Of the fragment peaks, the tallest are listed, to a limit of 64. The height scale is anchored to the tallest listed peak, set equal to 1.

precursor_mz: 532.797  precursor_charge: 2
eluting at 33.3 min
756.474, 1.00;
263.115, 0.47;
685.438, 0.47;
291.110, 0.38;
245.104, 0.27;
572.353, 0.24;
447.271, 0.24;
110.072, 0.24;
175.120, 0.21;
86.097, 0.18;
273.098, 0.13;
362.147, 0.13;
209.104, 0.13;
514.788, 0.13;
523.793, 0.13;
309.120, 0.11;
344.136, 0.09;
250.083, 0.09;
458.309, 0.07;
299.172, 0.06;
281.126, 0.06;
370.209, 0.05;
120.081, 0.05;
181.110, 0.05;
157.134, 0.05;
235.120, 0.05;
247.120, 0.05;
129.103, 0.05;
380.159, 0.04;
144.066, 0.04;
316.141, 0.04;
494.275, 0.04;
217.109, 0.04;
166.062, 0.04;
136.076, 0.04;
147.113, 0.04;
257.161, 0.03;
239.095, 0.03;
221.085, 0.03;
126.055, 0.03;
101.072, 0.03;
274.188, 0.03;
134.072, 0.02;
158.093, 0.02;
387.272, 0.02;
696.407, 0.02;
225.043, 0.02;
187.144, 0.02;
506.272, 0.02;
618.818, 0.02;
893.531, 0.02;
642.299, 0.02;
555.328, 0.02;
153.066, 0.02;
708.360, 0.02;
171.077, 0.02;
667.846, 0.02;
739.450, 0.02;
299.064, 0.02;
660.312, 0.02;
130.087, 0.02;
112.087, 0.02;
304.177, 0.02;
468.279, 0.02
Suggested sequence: [Acetyl]-EHAINALVR
Est. probability: 0.85
Competing matches: other, probability 0.15
Calculated monoisotopic mass: 1063.5774 Da; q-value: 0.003; Protein: 60S ribosomal protein L7 (FUG_LOCUS477604, A0A4E9EIP7); Protein's organism: Gibberella zeae; Order not fixed by the main ion series: none
Peak labels: 86.097: imm. L/I | 110.072: imm. H | 112.087: imm. R-NH3 | 144.066: a1 | 158.093: y1-NH3 | 175.120: y1 | 181.110: HA-CO internal | 209.104: HA internal | 257.161: y2-NH3 | 274.188: y2 | 281.126: a2 | 291.110: b2-H2O | 299.172: AIN internal | 309.120: b2 | 362.147: b3-H2O | 370.209: AINA internal | 380.159: b3 | 387.272: y3 | 447.271: y8++ | 458.309: y4 | 523.793: prec-H2O++ | 555.328: y5-NH3 | 572.353: y5 | 660.312: b6-H2O | 685.438: y6 | 739.450: y7-NH3 | 756.474: y7 | 893.531: y8

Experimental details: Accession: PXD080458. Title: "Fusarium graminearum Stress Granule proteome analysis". The origin of the sample is Fusarium graminearum. Peptides were generated by digestion with trypsin. The instrument used was Q Exactive.